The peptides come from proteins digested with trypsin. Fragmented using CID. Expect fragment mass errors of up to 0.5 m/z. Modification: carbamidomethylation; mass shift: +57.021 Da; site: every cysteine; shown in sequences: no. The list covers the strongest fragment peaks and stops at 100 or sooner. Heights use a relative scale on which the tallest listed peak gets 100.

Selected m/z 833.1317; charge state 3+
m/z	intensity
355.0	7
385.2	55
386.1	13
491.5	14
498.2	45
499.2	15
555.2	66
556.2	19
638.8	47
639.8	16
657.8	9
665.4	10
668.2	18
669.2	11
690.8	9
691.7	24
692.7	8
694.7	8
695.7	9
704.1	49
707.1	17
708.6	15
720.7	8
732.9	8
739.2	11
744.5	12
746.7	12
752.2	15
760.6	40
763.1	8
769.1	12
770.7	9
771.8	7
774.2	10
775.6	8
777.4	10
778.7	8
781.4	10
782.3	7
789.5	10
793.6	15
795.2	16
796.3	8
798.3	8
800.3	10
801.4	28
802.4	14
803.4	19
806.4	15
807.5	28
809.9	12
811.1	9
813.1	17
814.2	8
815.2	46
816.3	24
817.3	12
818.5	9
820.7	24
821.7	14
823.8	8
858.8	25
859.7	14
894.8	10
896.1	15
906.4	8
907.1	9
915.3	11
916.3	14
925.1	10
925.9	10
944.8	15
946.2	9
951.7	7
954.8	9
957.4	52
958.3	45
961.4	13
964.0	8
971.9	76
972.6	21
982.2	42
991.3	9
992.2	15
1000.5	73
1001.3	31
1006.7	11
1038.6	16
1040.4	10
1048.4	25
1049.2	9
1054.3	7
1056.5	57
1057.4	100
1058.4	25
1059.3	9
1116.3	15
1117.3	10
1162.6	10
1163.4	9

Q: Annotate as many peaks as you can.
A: 385.2 -> y3 +PLR, 498.2 -> y4 +L, 555.2 -> y5 +G, 668.2 -> y6 +I, 781.4 -> y7 +L, 763.1 -> y20^3, 801.4 -> b14^2, 858.8 -> b15^2 +D, 915.3 -> b16^2 +L, 971.9 -> b17^2 +I, 1000.5 -> b18^2 +G, 1057.4 -> b19^2 +L, 906.4 -> b16-H2O^2, 386.1 -> y3 13C, 499.2 -> y4 13C, 556.2 -> y5 13C

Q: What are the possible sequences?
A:
1) IPEKPTCLVELTGYDLIGLPLR, probability 99%

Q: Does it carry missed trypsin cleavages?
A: No missed cleavages.

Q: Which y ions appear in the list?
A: y3, y4, y5, y6, y7 and y20.

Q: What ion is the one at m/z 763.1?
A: Peak at m/z 763.1, assigned y20^3: the last 20 residues (EKPTCLVELTGYDLIGLPLR), charge 3+.

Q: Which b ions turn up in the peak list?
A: b14, b15, b16, b17, b18 and b19.